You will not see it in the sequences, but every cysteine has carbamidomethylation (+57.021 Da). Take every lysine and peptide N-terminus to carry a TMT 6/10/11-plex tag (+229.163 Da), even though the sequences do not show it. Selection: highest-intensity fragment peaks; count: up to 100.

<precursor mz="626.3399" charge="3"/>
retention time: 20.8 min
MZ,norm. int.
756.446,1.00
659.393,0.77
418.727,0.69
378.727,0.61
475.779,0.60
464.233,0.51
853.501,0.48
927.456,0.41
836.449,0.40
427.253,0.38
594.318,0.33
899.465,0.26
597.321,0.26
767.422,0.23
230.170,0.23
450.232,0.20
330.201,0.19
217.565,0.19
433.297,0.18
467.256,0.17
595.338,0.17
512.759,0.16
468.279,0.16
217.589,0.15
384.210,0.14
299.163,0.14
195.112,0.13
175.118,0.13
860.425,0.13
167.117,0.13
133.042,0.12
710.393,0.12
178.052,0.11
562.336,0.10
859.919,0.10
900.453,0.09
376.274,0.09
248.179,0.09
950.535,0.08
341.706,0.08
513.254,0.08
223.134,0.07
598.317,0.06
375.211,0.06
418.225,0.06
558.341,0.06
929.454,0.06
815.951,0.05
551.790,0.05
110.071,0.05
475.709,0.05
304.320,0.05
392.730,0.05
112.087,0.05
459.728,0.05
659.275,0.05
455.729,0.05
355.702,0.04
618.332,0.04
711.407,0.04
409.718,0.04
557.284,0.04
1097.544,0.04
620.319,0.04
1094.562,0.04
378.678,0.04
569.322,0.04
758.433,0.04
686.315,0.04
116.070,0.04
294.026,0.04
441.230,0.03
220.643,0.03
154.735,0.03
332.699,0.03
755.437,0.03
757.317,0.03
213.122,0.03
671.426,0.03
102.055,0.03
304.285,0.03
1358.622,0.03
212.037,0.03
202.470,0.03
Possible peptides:
  THEIGCPPPPEGK (confidence 0.99)
Theoretical neutral mass: 1875.9919 Da
Precursor mass error: +3.2 ppm
Observed mass: 1875.998 Da
Fragment matches: [(376.274, "y1"), (433.297, "y2"), (562.336, "y3"), (659.393, "y4"), (330.201, "y4++"), (756.446, "y5"), (378.727, "y5++"), (853.501, "y6"), (427.253, "y6++"), (950.535, "y7"), (475.779, "y7++"), (468.279, "b2"), (597.321, "b3"), (299.163, "b3++"), (710.393, "b4"), (355.702, "b4++"), (767.422, "b5"), (384.210, "b5++"), (927.456, "b6"), (464.233, "b6++"), (512.759, "b7++"), (375.211, "b5-H2O++"), (569.322, "a3"), (899.465, "a6"), (167.117, "internal PP-CO"), (195.112, "internal PP"), (102.055, "immonium E"), (110.071, "immonium H"), (133.042, "immonium C(cam)"), (230.170, "intact tag")]

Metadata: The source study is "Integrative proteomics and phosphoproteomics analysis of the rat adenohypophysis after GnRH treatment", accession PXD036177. Organism of origin: Rattus norvegicus. The sample: material: adenohypophysis; multiplexed conditions: negative control and GnRH (gonadorelin) treated. enzyme=trypsin. How were the spectra acquired? On Q Exactive HF, using HCD.